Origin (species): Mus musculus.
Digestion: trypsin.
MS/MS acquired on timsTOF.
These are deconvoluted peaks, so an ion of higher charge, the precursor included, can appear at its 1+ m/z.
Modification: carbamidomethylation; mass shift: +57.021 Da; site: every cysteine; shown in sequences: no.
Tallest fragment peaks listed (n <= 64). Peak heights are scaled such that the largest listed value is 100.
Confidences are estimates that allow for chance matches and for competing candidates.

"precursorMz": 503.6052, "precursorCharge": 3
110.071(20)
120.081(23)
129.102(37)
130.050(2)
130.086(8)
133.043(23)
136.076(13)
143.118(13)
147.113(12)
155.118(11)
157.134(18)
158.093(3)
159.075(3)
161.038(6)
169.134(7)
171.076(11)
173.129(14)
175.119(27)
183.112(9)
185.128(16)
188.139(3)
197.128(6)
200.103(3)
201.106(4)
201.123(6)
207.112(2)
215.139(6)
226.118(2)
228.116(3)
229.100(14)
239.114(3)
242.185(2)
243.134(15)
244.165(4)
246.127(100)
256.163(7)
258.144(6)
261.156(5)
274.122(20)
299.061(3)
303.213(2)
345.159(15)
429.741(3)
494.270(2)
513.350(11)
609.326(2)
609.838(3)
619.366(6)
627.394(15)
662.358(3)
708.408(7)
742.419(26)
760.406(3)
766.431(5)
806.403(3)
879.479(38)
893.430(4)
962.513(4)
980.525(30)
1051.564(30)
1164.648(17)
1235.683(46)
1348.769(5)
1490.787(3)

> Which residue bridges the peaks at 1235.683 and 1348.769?
Gap: 113.086 | Match: leucine or isoleucine (L/I) | Residue mass: 113.084

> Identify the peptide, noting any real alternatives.
CLALATHDNPLKR
Posterior probability: 0.99

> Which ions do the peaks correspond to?
110.07 H immonium; 133.04 a1; 157.13 internal LA-CO; 158.09 y1-NH3; 175.12 y1; 185.13 internal LA; 239.11 internal TH; 242.19 internal LK; 246.13 a2; 274.12 b2; 303.21 y2; 345.16 b3; 513.35 y4; 609.84 y11-NH3++; 627.39 y5; 742.42 y6; 879.48 y7; 962.51 y8-H2O; 980.53 y8; 1051.56 y9; 1164.65 y10; 1235.68 y11; 1348.77 y12

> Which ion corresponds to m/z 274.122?
m/z 274.122 corresponds to b2, i.e. the first 2 residues (CL), charge 1+.

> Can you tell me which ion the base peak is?
m/z 246.127 is assigned as a2, that is, the first 2 residues (CL), charge 1+, minus CO.